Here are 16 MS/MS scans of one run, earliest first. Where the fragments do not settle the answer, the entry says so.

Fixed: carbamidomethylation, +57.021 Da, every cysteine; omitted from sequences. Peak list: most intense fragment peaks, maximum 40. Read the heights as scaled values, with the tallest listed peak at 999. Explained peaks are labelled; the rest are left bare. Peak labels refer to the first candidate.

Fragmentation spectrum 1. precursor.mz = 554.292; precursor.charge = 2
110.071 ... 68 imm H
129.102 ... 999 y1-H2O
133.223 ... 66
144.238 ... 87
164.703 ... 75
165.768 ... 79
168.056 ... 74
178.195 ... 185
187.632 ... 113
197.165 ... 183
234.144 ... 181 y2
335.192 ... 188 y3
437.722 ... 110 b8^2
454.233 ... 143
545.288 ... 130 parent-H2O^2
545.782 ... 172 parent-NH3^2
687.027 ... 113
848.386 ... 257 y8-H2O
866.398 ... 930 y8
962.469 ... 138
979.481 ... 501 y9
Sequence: KLGSSYHTSK (fairly high)
Mods: none; Chemical formula: C48H78N14O16; Intensity explained: 74%; From protein: Receptor for retinol uptake STRA6 (STRA6, Q9BX79); Order not fixed by the main ion series: G3-H7, S9-K10

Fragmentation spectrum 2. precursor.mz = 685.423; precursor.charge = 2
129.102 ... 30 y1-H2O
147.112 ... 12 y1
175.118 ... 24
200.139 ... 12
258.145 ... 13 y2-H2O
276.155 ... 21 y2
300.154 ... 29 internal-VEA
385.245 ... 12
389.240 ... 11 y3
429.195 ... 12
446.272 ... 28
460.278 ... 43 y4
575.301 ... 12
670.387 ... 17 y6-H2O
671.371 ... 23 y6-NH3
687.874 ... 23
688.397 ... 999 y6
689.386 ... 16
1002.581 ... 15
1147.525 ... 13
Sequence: LLRVLSVEAIEK (fairly high)
Mods: none; Chemical formula: C62H112N16O18; Intensity explained: 88%; Order not fixed by the main ion series: L1-S6, V7-E8

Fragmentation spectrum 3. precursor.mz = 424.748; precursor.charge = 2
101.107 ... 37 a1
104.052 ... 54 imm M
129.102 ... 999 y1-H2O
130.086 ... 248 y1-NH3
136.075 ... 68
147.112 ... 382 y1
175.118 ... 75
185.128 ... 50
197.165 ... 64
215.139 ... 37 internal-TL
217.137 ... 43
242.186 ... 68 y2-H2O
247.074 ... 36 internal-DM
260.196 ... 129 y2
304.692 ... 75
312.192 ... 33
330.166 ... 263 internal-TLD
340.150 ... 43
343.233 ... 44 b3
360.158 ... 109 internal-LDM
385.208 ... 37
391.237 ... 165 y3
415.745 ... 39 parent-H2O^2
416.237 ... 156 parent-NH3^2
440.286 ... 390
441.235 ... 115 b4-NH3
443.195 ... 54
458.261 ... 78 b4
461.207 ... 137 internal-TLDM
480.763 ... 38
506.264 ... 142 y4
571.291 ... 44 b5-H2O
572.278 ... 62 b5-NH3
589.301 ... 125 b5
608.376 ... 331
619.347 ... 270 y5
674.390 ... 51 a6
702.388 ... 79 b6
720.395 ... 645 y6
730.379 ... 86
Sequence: KTLDMIK (high)
Mods: none; Chemical formula: C37H69N9O11S; Intensity explained: 76%; Order not fixed by the main ion series: none

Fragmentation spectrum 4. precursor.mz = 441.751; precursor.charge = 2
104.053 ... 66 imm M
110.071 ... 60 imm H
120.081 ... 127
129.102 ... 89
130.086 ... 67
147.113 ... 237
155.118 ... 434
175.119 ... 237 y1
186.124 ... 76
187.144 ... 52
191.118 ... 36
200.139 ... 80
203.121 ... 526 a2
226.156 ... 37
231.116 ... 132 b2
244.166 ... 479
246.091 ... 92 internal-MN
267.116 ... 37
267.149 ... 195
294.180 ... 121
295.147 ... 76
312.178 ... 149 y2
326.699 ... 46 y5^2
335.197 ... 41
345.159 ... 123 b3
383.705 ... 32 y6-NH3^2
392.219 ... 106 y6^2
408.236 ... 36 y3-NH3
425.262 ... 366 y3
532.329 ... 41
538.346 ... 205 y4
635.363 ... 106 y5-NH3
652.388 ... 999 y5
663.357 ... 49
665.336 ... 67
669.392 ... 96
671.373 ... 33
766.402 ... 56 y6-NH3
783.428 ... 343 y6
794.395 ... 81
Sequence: VMNILHR (high)
Mods: none; Chemical formula: C38H67N13O9S; Intensity explained: 59%; From protein: NADH-ubiquinone oxidoreductase 75 kDa subunit, mitochondrial (NDUFS1, P28331); Order not fixed by the main ion series: none

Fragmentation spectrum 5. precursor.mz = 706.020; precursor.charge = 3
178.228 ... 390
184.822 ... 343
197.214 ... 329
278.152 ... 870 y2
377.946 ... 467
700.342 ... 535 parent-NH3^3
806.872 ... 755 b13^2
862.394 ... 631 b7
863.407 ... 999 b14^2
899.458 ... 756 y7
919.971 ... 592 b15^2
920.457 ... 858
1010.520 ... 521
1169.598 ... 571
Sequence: KRPYDSDNLQHEELLMK (fairly high)
Mods: none; Chemical formula: C91H146N26O30S; Intensity explained: 60%; From protein: ELMO domain-containing protein 2 (ELMOD2, Q8IZ81); Order not fixed by the main ion series: K1-D7, N8-Q10, H11-E13, M16-K17

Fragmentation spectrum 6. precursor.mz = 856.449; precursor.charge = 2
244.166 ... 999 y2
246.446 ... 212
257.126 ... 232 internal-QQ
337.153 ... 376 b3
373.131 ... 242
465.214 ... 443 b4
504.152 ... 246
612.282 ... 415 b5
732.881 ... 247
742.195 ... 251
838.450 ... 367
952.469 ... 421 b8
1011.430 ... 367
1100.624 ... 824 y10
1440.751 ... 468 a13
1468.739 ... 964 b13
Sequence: (-17.03)-QPQQFPSRPPPPQPK (fairly high)
Mods: cyclisation to pyroglutamate on the N-terminus; Chemical formula: C79H118N22O21; Intensity explained: 73%; From protein: Disintegrin and metalloproteinase domain-containing protein 9 (ADAM9, Q13443); Order not fixed by the main ion series: Q1-Q3, P6-R8, P9-Q13, P14-K15

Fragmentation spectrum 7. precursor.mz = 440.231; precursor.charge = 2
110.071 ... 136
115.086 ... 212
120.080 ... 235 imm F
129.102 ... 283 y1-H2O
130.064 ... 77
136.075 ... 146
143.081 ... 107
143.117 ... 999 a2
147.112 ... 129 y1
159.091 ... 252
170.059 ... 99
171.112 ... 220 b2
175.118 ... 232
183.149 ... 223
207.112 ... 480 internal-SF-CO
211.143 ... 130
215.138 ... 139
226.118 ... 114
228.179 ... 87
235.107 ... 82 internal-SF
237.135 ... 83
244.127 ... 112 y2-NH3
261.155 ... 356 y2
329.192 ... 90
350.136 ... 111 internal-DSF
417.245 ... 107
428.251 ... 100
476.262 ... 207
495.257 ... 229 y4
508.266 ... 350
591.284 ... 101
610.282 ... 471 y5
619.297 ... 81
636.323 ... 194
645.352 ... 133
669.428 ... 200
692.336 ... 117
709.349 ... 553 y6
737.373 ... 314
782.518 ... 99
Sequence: GLVDSFNK (high)
Mods: none; Chemical formula: C39H62N10O13; Intensity explained: 51%; From protein: Protein disulfide isomerase CRELD1 (CRELD1, Q96HD1); Order not fixed by the main ion series: G1-L2, S5-F6

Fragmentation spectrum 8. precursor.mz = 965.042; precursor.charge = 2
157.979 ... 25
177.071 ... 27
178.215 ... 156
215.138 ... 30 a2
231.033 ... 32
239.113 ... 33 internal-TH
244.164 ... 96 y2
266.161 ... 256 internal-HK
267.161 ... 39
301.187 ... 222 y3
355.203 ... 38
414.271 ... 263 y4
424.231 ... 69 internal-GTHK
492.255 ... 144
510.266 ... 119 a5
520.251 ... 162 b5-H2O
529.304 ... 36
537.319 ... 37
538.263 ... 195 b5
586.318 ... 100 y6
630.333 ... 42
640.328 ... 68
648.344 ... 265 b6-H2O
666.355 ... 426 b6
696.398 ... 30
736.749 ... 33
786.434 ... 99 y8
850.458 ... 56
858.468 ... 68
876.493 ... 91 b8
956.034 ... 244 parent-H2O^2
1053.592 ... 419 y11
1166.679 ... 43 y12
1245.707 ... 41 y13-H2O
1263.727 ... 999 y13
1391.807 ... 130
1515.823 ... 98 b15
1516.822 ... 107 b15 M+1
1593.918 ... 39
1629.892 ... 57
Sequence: EIGTHKPLPGITVGDIGPK (high)
Mods: none; Chemical formula: C87H145N23O26; Intensity explained: 81%; From protein: Peroxisomal acyl-coenzyme A oxidase 1 (ACOX1, Q15067); Order not fixed by the main ion series: E1-H5, P9-I11, T12-V13, G14-D15, P18-K19

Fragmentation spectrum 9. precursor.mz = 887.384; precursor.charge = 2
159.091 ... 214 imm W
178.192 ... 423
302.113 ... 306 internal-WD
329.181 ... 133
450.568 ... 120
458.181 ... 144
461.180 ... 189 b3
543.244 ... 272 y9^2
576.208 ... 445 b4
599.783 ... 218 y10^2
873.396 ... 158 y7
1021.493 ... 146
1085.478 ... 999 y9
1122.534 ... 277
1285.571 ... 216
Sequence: (-17.03)-QYWDIPDGTDCHRK (fairly high)
Mods: cyclisation to pyroglutamate on the N-terminus; Chemical formula: C77H108N22O25S; Intensity explained: 66%; From protein: NADH dehydrogenase [ubiquinone] 1 alpha subcomplex subunit 11 (NDUFA11, Q86Y39); Order not fixed by the main ion series: Q1-W3, P6-D7, G8-K14

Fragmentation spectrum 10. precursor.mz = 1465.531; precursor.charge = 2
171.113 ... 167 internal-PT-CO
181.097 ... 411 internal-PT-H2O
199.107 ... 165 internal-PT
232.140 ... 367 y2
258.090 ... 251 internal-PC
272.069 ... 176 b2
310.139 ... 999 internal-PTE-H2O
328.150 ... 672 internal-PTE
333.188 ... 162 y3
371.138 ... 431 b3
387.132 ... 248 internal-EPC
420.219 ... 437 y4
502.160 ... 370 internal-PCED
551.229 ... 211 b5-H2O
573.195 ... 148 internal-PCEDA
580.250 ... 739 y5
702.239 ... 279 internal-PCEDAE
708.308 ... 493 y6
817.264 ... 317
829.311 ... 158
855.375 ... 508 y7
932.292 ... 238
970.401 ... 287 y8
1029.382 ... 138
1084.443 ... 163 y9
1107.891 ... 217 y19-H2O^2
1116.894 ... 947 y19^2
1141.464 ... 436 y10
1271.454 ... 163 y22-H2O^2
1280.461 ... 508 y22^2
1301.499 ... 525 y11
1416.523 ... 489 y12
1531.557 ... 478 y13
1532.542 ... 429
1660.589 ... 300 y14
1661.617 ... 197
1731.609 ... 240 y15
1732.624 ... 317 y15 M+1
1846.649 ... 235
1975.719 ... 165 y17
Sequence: (-17.03)-QCVPTEPCEDAEDDCGNDFQCSTGR (high)
Mods: cyclisation to pyroglutamate on the N-terminus; Chemical formula: C113H168N34O50S4; Intensity explained: 88%; From protein: Complement component C9 (C9, P02748); Order not fixed by the main ion series: Q1-C2, P4-E6, P7-C8, E9-D10, G24-R25

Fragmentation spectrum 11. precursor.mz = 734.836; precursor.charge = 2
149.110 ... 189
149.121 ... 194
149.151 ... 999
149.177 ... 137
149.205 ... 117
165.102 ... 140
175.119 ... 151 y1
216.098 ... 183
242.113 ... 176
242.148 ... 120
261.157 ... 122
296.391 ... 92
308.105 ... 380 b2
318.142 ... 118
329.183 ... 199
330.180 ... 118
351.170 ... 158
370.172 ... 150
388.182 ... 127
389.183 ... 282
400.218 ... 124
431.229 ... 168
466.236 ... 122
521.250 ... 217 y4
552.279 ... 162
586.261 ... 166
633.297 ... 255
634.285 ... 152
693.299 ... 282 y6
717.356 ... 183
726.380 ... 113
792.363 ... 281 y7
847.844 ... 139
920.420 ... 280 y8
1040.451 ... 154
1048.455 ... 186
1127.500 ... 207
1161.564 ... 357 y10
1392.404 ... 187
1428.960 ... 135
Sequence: FCIQQVGDMTNR (high)
Mods: only the fixed ones; Chemical formula: C60H97N19O20S2; Intensity explained: 24%; From protein: Receptor-type tyrosine-protein phosphatase alpha (PTPRA, P18433); Order not fixed by the main ion series: F1-C2, I3-Q4, G7-D8, M9-N11

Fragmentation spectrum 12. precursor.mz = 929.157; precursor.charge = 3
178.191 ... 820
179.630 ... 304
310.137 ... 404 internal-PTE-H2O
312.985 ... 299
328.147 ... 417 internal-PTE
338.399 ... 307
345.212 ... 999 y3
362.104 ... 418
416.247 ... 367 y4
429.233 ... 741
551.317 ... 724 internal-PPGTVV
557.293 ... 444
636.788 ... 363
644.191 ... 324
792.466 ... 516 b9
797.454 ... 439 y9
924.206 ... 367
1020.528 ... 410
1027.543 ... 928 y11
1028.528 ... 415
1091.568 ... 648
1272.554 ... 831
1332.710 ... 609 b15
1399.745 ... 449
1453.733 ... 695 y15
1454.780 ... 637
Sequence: AAVPPGTVVPTEAAAPTEVTEGPGVAAPTK (low)

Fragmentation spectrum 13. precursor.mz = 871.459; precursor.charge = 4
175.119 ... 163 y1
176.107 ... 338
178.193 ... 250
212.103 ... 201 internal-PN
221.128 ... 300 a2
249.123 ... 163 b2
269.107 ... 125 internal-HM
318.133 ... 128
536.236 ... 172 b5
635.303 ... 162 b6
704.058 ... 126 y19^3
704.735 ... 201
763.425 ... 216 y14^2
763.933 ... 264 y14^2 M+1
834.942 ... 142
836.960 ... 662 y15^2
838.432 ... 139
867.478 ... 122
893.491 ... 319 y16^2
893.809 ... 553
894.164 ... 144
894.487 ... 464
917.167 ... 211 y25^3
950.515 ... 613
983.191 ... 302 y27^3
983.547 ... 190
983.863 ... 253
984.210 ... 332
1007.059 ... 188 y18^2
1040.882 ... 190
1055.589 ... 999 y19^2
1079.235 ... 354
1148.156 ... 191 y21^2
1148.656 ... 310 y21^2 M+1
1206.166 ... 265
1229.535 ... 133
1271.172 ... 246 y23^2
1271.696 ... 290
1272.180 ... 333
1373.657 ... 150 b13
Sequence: FTDTAVVAHMDGKPNLIFQVANTRPSPLTSVR (fairly high)
Mods: none; Chemical formula: C154H248N44O46S; Intensity explained: 50%; From protein: Inward rectifier potassium channel 13 (KCNJ13, O60928); Order not fixed by the main ion series: F1-T2, D3-A5, A8-H9, M10-D11, G12-K13, N15-L16, Q19-V31

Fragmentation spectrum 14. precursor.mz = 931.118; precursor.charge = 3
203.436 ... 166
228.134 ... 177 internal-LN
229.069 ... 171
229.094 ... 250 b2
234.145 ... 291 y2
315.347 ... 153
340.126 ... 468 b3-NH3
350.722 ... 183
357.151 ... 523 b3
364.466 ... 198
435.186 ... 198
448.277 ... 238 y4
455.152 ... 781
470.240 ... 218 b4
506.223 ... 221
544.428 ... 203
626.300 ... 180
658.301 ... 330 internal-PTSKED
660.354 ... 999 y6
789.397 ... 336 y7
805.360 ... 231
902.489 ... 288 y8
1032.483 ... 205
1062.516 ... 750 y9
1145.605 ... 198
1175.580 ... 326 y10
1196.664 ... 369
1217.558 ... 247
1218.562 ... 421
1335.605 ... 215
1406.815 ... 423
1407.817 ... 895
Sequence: NNQLDPTSKEDFLNICIEPDTISK (fairly high)
Mods: only the fixed ones; Chemical formula: C119H191N31O44S; Intensity explained: 48%; From protein: Acylglycerol kinase, mitochondrial (AGK, Q53H12); Order not fixed by the main ion series: D5-N14, P19-D20, T21-I22, S23-K24

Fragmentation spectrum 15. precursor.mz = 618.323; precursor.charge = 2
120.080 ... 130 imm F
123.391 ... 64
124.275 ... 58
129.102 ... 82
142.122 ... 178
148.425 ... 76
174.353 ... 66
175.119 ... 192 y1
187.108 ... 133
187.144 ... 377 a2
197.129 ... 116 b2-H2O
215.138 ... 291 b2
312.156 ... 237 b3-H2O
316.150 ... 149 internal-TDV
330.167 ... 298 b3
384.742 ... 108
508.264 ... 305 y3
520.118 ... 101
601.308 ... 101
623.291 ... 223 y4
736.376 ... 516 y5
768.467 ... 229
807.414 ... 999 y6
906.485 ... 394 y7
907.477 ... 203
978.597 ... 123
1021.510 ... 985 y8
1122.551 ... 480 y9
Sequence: ITDVALDFWR (high)
Mods: none; Chemical formula: C58H86N14O16; Intensity explained: 79%; From protein: Torsin-1A (TOR1A, O14656); Order not fixed by the main ion series: F8-W9

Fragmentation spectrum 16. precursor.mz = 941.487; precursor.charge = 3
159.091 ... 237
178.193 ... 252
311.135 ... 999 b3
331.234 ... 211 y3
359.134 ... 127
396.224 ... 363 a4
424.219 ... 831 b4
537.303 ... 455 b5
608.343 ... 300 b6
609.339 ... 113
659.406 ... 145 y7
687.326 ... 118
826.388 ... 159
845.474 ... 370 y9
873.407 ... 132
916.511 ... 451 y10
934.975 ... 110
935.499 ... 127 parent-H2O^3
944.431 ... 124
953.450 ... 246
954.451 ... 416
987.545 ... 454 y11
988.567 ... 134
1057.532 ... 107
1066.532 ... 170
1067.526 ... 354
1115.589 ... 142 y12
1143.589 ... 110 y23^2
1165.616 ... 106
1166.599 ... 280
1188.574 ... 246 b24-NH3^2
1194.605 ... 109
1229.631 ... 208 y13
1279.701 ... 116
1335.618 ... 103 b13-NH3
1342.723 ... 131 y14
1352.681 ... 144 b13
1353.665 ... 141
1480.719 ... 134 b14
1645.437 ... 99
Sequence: (-17.03)-QAQILASEAEKAEQINQAAGEASAVLAK (fairly high)
Mods: cyclisation to pyroglutamate on the N-terminus; Chemical formula: C120H200N34O44; Intensity explained: 62%; From protein: Stomatin-like protein 2, mitochondrial (STOML2, Q9UJZ1); Order not fixed by the main ion series: Q1-Q3, S7-E13, G20-E21, A22-V25, L26-K28

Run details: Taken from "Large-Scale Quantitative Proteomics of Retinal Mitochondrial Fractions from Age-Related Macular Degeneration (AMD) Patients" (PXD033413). The biological source of the sample is Homo sapiens. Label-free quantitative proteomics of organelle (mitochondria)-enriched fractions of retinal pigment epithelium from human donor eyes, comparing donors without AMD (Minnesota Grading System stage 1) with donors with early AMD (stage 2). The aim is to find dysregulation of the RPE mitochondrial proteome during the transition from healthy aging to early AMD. Recorded for this sample: material: retinal pigment epithelium, organelle-enriched fraction; clinical group: early AMD (Minnesota Grading System stage 2). The protease here was trypsin. Run on Orbitrap Fusion Lumos.